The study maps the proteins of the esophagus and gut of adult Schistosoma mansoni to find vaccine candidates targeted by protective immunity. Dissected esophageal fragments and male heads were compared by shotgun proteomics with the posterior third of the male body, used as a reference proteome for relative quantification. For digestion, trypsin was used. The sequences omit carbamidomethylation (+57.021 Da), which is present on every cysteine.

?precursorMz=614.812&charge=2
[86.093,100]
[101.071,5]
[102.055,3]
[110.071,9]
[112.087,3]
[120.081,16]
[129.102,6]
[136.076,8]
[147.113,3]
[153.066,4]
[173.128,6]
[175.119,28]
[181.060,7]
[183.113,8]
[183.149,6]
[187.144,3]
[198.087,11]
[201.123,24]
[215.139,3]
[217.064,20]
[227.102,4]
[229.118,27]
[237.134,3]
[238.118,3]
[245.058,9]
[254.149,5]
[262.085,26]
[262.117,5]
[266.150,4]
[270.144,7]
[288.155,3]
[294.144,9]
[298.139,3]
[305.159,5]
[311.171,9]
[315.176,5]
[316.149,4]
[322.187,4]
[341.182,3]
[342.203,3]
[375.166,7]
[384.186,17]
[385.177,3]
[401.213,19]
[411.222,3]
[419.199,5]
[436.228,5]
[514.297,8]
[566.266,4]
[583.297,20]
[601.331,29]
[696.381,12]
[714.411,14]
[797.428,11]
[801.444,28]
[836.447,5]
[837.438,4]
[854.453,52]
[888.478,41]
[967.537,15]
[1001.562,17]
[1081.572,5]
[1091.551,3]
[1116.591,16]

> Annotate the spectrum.
112.087 [imm. R-NH3]; 120.081 [imm. F]; 175.119 [y_1]; 198.087 [b_2-CH4SO]; 245.058 [b_2-NH3]; 262.085 [b_2]; 305.159 [y_2-NH3]; 311.171 [b_3-CH4SO]; 322.187 [y_2]; 375.166 [b_3]; 419.199 [y_3-NH3]; 436.228 [y_3]; 566.266 [y_4-NH3]; 583.297 [y_4]; 696.381 [y_5]; 797.428 [y_6]; 836.447 [y_7-H2O]; 854.453 [y_7]; 967.537 [y_8]; 1081.572 [y_9]

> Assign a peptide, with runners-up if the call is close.
M(ox)NLGTIFNFR, probability 0.99
Further peaks fit a co-eluting peptide: IDLSSLSLPER [z=2] - 229.118 [b_2]; 342.203 [b_3]; 401.213 [y_3]; 514.297 [y_4]; 601.331 [y_5]; 714.411 [y_6]; 801.444 [y_7]; 888.478 [y_8]; 1001.562 [y_9]; 1116.591 [y_10]